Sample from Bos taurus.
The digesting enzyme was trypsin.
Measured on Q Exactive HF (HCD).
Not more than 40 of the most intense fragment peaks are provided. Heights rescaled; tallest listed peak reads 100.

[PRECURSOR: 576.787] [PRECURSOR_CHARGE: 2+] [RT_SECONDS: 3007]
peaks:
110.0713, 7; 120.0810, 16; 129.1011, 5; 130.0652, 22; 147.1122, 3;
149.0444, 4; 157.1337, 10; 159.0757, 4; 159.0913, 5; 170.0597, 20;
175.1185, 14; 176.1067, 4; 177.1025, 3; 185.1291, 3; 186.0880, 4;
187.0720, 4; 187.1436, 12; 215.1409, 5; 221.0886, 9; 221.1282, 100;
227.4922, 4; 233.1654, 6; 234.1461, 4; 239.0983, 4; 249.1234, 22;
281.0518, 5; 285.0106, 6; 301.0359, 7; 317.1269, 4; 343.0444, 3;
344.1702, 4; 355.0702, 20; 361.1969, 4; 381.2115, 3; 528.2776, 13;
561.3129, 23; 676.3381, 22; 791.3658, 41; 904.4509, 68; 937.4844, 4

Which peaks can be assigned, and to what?
  175.12 y1
  361.20 y2
  561.31 y4
  676.34 y5
  791.37 y6
  904.45 y7
  249.12 b2
  344.17 y2-NH3
  221.13 a2
  120.08 imm. F
  159.09 imm. W

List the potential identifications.
TFLDDSIWR (0.99)

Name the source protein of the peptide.
Cytoplasmic FMR1-interacting protein (CYFIP1, E1BN47), residues 1102 to 1110.

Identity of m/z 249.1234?
m/z 249.1234 is identified as b2, representing the first 2 residues (TF), charge 1+.

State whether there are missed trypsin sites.
Missed cleavages: none.

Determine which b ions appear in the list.
b2.